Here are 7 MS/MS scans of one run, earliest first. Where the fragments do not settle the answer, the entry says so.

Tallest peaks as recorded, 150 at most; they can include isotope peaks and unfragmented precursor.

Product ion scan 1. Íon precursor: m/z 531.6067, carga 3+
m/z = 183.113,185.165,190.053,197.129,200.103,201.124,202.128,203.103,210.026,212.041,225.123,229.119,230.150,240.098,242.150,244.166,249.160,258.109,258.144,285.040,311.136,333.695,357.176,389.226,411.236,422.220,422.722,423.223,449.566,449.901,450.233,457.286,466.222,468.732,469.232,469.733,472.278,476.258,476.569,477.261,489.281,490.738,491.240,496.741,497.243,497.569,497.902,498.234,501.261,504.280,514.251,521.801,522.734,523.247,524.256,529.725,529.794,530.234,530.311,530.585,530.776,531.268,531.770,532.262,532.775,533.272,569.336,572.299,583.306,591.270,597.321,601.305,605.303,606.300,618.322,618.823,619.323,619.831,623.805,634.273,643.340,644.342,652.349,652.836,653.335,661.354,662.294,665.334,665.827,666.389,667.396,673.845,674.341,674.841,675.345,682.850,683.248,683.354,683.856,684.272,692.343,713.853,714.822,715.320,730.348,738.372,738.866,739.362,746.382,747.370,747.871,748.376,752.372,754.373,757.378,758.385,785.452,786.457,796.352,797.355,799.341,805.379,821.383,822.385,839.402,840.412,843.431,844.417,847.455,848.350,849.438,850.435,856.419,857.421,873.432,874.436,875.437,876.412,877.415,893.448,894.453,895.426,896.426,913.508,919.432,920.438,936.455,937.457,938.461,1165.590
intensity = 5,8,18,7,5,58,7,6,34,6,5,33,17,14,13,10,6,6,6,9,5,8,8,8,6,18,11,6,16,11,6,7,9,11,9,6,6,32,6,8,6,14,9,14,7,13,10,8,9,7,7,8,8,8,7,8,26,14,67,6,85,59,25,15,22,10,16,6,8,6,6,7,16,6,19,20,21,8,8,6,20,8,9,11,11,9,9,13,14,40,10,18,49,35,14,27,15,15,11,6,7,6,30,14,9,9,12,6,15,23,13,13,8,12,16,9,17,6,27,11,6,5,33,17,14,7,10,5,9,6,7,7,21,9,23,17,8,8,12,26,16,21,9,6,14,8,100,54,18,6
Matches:
1. VEQATKPSFESGR(+0.98)R | fairly high, 85%
2. VEQATKPSFESGRR(+0.98) | very low, 5%
The peaks do not settle the modification site.
Formula: C67H109N21O24 | Share of listed intensity explained: 35% | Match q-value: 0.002 | Residues whose order the peaks leave open: T5-K6, G12-R14
Explained peaks, assuming the first: 389.226 y3, 476.258 y4, 605.303 y5, 752.372 y6, 839.402 y7, 936.455 y8, 468.732 y8²⁺, 1165.590 y10, 583.306 y10²⁺, 618.823 y11²⁺, 682.850 y12²⁺, 747.370 y13²⁺, 229.119 b2, 357.176 b3, 821.383 y7-H2O, 919.432 y8-NH3, 673.845 y12-H2O²⁺, 674.341 y12-NH3²⁺, 738.372 y13-H2O²⁺, 738.866 y13-NH3²⁺, 201.124 a2, 202.128 a2 13C, 469.232 y8²⁺ 13C, 469.733 y8²⁺ 13C2, 477.261 y4 13C, 619.323 y11²⁺ 13C, 674.841 y12-NH3²⁺ 13C, 675.345 y12-NH3²⁺ 13C2, 683.354 y12²⁺ 13C, 683.856 y12²⁺ 13C2, 739.362 y13-NH3²⁺ 13C, 747.871 y13²⁺ 13C, 748.376 y13²⁺ 13C2, 822.385 y7-H2O 13C, 840.412 y7 13C, 920.438 y8-NH3 13C, 937.457 y8 13C, 938.461 y8 13C2

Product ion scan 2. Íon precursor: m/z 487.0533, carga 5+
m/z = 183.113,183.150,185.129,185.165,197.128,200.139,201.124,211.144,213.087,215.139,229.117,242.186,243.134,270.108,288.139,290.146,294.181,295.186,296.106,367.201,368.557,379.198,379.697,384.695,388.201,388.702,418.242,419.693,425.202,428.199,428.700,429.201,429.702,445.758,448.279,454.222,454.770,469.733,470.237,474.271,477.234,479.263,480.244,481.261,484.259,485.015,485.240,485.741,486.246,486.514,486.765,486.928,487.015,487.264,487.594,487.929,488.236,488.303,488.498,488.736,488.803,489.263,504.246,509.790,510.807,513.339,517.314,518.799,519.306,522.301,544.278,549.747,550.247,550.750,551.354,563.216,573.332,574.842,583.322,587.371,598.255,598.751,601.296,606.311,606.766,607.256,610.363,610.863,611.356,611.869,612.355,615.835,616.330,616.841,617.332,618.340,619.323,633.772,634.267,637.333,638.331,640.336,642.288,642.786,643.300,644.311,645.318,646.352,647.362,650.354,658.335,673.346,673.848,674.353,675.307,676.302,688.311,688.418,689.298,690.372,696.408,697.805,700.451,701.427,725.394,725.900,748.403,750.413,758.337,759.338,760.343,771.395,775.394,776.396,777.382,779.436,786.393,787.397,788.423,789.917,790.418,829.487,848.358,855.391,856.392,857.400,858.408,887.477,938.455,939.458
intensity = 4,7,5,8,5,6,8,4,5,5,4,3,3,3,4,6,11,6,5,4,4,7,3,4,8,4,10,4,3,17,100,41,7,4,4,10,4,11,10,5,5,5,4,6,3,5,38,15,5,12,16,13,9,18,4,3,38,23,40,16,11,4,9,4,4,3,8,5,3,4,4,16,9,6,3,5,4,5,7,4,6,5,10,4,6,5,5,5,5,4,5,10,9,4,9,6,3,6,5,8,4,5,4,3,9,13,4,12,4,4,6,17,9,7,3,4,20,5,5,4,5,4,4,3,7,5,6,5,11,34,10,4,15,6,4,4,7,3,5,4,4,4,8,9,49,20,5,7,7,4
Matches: not identified

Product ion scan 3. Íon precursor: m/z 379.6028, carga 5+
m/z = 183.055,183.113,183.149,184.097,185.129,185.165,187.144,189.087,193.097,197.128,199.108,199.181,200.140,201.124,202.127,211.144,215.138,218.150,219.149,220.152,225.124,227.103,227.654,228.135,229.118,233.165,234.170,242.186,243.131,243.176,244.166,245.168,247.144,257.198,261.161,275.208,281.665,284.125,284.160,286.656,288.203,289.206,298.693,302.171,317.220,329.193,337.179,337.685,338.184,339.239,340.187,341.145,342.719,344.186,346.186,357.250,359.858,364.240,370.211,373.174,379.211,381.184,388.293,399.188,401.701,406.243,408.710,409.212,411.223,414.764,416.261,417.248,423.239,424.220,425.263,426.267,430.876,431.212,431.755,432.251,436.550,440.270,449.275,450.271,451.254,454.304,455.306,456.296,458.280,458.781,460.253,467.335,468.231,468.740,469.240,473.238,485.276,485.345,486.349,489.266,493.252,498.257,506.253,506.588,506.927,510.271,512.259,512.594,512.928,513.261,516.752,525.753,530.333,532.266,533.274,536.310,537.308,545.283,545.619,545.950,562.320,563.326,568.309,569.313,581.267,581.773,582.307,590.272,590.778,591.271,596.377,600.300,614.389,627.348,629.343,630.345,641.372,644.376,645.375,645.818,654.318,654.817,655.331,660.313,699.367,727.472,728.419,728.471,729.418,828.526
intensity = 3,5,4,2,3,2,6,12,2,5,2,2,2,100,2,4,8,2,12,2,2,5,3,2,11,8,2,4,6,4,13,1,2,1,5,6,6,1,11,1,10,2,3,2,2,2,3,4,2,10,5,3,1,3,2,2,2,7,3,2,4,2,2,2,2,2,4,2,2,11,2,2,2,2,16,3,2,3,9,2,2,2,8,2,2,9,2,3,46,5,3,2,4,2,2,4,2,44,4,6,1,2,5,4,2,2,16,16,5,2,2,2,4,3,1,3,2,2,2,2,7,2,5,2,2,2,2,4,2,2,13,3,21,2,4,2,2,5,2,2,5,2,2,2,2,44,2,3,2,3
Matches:
1. IFVGGIKEDTE(+14.02)EHHLR | very low, 15%
2. LFVGGIKEDTE(+14.02)EHHLR | very low, 15%
3. another sequence or form | medium, 70%
The I/L forms fit the peaks equally well.
Explained peaks, assuming the first: 288.203 y2, 425.263 y3, 562.320 y4, 281.665 y4²⁺, 346.186 y5²⁺, 525.753 y8²⁺, 590.272 y9²⁺, 654.318 y10²⁺, 436.550 y10³⁺, 493.252 y12³⁺, 512.259 y13³⁺, 545.283 y14³⁺, 261.161 b2, 417.248 b4, 337.179 y5-H2O²⁺, 408.710 y6-H2O²⁺, 516.752 y8-H2O²⁺, 581.267 y9-H2O²⁺, 233.165 a2, 234.170 a2 13C, 289.206 y2 13C, 409.212 y6-H2O²⁺ 13C, 426.267 y3 13C, 512.594 y13³⁺ 13C, 512.928 y13³⁺ 13C2, 513.261 y13³⁺ 13C3, 545.619 y14³⁺ 13C, 545.950 y14³⁺ 13C2, 563.326 y4 13C, 581.773 y9-H2O²⁺ 13C, 590.778 y9²⁺ 13C, 654.817 y10²⁺ 13C

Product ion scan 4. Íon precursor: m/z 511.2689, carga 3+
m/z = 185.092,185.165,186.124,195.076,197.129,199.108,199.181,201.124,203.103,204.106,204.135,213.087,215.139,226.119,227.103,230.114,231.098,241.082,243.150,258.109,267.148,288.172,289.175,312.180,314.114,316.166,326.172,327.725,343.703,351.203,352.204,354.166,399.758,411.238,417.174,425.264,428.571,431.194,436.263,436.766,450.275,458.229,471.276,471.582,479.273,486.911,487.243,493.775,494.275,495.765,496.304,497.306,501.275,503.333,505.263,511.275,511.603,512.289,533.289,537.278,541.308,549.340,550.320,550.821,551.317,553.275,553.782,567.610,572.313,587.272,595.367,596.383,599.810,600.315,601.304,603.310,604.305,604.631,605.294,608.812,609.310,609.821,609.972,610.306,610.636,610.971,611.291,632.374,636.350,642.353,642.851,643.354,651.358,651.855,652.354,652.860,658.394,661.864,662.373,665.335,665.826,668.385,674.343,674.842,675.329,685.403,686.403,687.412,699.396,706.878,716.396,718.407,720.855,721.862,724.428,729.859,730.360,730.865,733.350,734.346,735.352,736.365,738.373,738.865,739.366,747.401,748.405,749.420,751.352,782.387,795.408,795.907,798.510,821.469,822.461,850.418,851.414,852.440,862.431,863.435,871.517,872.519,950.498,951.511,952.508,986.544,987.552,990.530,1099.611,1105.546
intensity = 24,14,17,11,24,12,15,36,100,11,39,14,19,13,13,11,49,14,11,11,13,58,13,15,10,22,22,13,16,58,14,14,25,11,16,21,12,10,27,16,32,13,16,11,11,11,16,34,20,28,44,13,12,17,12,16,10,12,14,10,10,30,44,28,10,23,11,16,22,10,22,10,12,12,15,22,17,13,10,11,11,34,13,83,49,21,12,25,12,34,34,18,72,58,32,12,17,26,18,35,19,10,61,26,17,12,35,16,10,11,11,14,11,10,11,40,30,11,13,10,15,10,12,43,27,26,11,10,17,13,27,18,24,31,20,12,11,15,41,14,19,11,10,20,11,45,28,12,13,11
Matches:
1. TEW(+15.99)LDGKHVVFGK | medium, 75%
2. another sequence or form | very low, 25%
Explained peaks: 204.135 y2, 351.203 y3, 450.275 y4, 549.340 y5, 686.403 y6, 343.703 y6²⁺, 871.517 y8, 436.263 y8²⁺, 986.544 y9, 493.775 y9²⁺, 550.320 y10²⁺, 651.358 y11²⁺, 231.098 b2, 186.124 y2-H2O, 541.308 y10-H2O²⁺, 642.353 y11-H2O²⁺, 706.878 y12-H2O²⁺, 213.087 b2-H2O, 203.103 a2, 505.263 p-H2O³⁺, 431.194 internal W(+15.99)LD, 204.106 a2 13C, 352.204 y3 13C, 436.766 y8²⁺ 13C, 494.275 y9²⁺ 13C, 550.821 y10²⁺ 13C, 642.851 y11-H2O²⁺ 13C, 643.354 y11-H2O²⁺ 13C2, 651.855 y11²⁺ 13C, 652.354 y11²⁺ 13C2, 652.860 y11²⁺ 13C3, 687.412 y6 13C, 872.519 y8 13C, 987.552 y9 13C

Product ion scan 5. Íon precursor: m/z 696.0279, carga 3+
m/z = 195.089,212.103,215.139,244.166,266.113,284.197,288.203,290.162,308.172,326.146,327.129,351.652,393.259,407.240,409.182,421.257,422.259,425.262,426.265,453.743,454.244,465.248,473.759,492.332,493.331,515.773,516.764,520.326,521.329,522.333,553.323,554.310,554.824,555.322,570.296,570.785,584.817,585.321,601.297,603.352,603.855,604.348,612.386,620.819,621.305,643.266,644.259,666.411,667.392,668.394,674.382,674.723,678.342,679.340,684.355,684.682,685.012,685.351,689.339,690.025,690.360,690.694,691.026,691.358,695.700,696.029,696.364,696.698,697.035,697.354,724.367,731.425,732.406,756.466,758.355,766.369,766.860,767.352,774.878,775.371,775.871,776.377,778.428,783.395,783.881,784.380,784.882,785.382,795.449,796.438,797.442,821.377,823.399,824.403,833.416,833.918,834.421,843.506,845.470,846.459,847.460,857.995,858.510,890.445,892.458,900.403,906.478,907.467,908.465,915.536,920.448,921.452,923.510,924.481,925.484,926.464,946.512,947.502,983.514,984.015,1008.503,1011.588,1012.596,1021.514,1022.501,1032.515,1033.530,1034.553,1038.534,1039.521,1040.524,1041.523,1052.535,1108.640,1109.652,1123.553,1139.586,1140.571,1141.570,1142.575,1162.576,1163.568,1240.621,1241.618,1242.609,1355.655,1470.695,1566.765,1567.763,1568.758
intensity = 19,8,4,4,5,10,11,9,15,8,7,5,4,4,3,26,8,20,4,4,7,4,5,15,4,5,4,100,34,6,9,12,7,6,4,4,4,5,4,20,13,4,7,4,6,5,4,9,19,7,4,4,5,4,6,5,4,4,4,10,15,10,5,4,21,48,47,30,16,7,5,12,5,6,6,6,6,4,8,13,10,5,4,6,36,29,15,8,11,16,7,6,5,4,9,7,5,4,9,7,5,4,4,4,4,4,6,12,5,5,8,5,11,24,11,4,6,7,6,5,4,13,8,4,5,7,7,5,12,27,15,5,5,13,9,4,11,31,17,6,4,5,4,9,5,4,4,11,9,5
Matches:
1. HGLLVPNNTTDQELQ(+0.98)HIR | fairly high, 85%
2. HGLLVPNNTTDQ(+0.98)ELQHIR | very low, 10%
The peaks do not settle the modification site.
Formula: C89H144N28O30 | Share of listed intensity explained: 68% | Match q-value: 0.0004 | Residues whose order the peaks leave open: H1-G2, P6-N7, I17-R18
Explained peaks, assuming the first: 288.203 y2, 425.262 y3, 554.310 y4, 667.392 y5, 796.438 y6, 924.481 y7, 1039.521 y8, 1140.571 y9, 570.785 y9²⁺, 1241.618 y10, 621.305 y10²⁺, 1355.655 y11, 678.342 y11²⁺, 1566.765 y13, 783.881 y13²⁺, 833.416 y14²⁺, 195.089 b2, 308.172 b3, 421.257 b4, 520.326 b5, 731.425 b7, 845.470 b8, 946.512 b9, 473.759 b9²⁺, 1162.576 b11, 778.428 y6-H2O, 906.478 y7-H2O, 907.467 y7-NH3, 453.743 y7-H2O²⁺, 454.244 y7-NH3²⁺, 1021.514 y8-H2O, 1022.501 y8-NH3, 1123.553 y9-NH3, 774.878 y13-H2O²⁺, 775.371 y13-NH3²⁺, 290.162 b3-H2O, 465.248 b9-NH3²⁺, 515.773 b10-NH3²⁺, 393.259 a4, 492.332 a5, 690.025 p-H2O³⁺, 690.360 p-NH3³⁺, 696.029 p³⁺, 212.103 internal PN, 284.197 internal GLL, 326.146 internal PNN, 643.266 internal PNNTTD, 422.259 b4 13C, 426.265 y3 13C, 493.331 a5 13C, 521.329 b5 13C, 522.333 b5 13C2, 668.394 y5 13C, 690.694 p-NH3³⁺ 13C, 691.026 p-NH3³⁺ 13C2, 691.358 p-NH3³⁺ 13C3, 696.364 p³⁺ 13C, 696.698 p³⁺ 13C2, 697.035 p³⁺ 13C3, 775.871 y13-NH3²⁺ 13C, 776.377 y13-NH3²⁺ 13C2, 784.380 y13²⁺ 13C, 784.882 y13²⁺ 13C2, 785.382 y13²⁺ 13C3, 797.442 y6 13C, 833.918 y14²⁺ 13C, 834.421 y14²⁺ 13C2, 908.465 y7-NH3 13C, 925.484 y7 13C, 1040.524 y8 13C, 1041.523 y8 13C2, 1141.570 y9 13C, 1142.575 y9 13C2, 1567.763 y13 13C, 1568.758 y13 13C2

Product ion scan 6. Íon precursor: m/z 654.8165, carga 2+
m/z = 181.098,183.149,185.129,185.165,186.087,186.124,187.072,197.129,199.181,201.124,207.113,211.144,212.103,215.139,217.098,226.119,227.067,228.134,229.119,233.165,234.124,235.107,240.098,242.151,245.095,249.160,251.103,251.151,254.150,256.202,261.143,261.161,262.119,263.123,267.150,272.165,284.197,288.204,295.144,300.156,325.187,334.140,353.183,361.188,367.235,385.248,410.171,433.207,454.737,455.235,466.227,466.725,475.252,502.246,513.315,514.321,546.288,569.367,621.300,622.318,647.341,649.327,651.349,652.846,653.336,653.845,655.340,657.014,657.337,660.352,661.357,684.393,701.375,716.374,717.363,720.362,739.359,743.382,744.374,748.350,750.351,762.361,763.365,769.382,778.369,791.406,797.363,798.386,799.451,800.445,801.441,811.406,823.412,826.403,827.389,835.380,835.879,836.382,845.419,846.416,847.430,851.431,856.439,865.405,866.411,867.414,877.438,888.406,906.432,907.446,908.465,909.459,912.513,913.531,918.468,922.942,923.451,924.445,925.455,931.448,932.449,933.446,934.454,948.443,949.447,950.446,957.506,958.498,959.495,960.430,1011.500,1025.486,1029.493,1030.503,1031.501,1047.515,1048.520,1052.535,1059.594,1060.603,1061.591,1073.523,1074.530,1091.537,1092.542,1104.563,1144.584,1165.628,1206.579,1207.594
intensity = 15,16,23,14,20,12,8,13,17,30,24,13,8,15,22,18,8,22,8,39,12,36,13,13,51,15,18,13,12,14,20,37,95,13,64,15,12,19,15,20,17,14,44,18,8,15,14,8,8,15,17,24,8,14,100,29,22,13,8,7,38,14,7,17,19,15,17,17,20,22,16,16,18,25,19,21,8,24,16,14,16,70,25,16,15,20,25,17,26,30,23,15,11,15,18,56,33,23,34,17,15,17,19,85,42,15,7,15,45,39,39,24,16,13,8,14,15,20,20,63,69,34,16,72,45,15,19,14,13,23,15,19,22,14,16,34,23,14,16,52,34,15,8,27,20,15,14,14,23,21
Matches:
1. FNVWDTAGQE(+14.02)K | fairly high, 85%
2. another sequence or form | very low, 15%
Formula: C59H85N15O19 | Share of listed intensity explained: 18% | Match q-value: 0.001 | Residues whose order the peaks leave open: F1-N2, G8-K11
Explained peaks: 475.252 y4, 546.288 y5, 647.341 y6, 762.361 y7, 948.443 y8, 1047.515 y9, 262.119 b2, 361.188 b3, 272.165 y2-H2O, 1029.493 y9-H2O, 245.095 b2-NH3, 234.124 a2, 263.123 b2 13C, 763.365 y7 13C, 949.447 y8 13C, 950.446 y8 13C2, 1030.503 y9-H2O 13C, 1031.501 y9-H2O 13C2, 1048.520 y9 13C

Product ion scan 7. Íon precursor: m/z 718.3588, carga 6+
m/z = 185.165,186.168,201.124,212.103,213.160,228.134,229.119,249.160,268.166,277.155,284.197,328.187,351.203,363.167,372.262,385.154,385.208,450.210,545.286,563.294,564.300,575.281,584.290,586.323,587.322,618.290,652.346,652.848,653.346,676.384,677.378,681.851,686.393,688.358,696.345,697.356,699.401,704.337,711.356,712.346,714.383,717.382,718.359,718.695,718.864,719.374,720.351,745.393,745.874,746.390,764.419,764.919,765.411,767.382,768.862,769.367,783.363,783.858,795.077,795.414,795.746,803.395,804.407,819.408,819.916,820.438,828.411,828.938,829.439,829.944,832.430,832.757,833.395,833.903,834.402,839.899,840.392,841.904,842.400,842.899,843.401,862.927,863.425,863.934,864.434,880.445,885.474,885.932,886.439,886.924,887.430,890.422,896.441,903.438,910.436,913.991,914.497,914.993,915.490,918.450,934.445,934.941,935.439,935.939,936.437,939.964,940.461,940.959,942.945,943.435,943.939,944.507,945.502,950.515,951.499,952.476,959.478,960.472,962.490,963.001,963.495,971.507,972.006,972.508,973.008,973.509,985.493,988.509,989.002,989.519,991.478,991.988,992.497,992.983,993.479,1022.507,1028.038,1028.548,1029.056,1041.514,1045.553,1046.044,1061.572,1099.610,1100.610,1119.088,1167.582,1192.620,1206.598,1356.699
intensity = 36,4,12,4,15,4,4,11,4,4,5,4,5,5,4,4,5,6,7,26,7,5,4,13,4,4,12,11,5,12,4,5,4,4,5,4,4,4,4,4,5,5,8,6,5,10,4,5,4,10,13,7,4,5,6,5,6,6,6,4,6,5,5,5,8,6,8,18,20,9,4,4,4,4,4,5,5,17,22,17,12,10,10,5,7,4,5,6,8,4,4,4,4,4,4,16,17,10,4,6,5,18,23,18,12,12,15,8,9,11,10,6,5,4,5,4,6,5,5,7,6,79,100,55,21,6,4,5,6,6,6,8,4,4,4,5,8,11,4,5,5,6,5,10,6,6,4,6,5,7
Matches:
1. HTGPGILSM(+15.99)ANAGPNTNGSQFFIC(+57.02)TAKTEWLDGKHVVFGK picked at isotope +1 | low, 50%
2. HTGPGILSM(+15.99)ANAGPNTN(+0.98)GSQFFIC(+57.02)TAKTEWLDGKHVVFGK | very low, 15%
3. HTGPGILSM(+15.99)AN(+0.98)AGPNTNGSQFFIC(+57.02)TAKTEWLDGKHVVFGK | very low, 10%
4. HTGPGILSM(+15.99)ANAGPN(+0.98)TNGSQFFIC(+57.02)TAKTEWLDGKHVVFGK | very low, 10%
Deamidation and a 13C precursor both add about 1 Da.
Explained peaks, assuming the first: 351.203 y3, 686.393 y6, 1099.610 y10, 988.509 y17²⁺, 795.077 y20³⁺, 450.210 b5, 563.294 b6, 676.384 b7, 910.436 b9, 545.286 b6-H2O, 745.393 b8-H2O, 575.281 b12-NH3²⁺, 564.300 b6 13C, 746.390 b8-H2O 13C, 795.414 y20³⁺ 13C, 795.746 y20³⁺ 13C2, 989.002 y17²⁺ 13C, 1100.610 y10 13C

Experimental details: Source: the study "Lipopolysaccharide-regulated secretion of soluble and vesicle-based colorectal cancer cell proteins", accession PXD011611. Taxonomy: Homo sapiens. Six colorectal cancer cell lines were exposed to lipopolysaccharide or left untreated to mimic perioperative bacterial product exposure. Their secretomes were split into soluble and extracellular vesicle fractions and profiled by label-free proteomics. Conditioned medium collected after 18 h ± LPS, concentrated, ultracentrifuged into EV pellet and soluble fraction; SDS-PAGE, lanes cut in 3 slices, in-gel trypsin digestion; nanoLC C18 60 min gradient, Q Exactive top-10 HCD DDA. The proteins were cleaved with trypsin. MS2 spectra: HCD, acquired on Q Exactive.